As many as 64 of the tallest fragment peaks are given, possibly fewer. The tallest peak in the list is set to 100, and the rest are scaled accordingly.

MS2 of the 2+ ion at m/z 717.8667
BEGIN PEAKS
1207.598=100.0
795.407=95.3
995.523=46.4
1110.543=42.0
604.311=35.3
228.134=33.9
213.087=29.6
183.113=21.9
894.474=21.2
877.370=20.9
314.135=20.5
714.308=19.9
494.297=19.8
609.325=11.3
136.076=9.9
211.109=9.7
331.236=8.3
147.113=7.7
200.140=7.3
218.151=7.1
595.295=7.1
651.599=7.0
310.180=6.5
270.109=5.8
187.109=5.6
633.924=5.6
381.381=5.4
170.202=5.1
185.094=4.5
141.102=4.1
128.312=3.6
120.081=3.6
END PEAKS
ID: INPDTVWDYIAK [near certain, 99%]
Explained intensity: 84%
Observed mass: 1433.719 Da
Order not shown by the fragments: I1-N2
Annotation:
BEGIN PEAKS
1207.598=100.0 [y10]
795.407=95.3 [y6]
995.523=46.4 [y8]
1110.543=42.0 [y9]
604.311=35.3 [y10(2+)]
228.134=33.9 [b2]
213.087=29.6 [int PD]
183.113=21.9 [n/a]
894.474=21.2 [y7]
877.370=20.9 [n/a]
314.135=20.5 [int PDT]
714.308=19.9 [int PDTVWD]
494.297=19.8 [y4]
609.325=11.3 [y5]
136.076=9.9 [imm(Y)]
211.109=9.7 [b2-17]
331.236=8.3 [y3]
147.113=7.7 [y1]
200.140=7.3 [a2]
218.151=7.1 [y2]
595.295=7.1 [y10-18(2+)]
651.599=7.0 [n/a]
310.180=6.5 [n/a]
270.109=5.8 [n/a]
187.109=5.6 [n/a]
633.924=5.6 [n/a]
381.381=5.4 [n/a]
170.202=5.1 [n/a]
185.094=4.5 [n/a]
141.102=4.1 [n/a]
128.312=3.6 [n/a]
120.081=3.6 [n/a]
END PEAKS

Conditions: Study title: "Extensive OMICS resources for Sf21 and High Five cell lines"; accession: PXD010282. The study's record names Spodoptera frugiperda and Trichoplusia ni. Sample conditions: strain: High Five; material: cells; extract: tryptic peptides, high pH reversed-phase prefractionated; method: MaxQuant Andromeda peak list, HCD FTMS. Digestion: trypsin. The software merged each recognised isotope cluster into one peak at charge 1.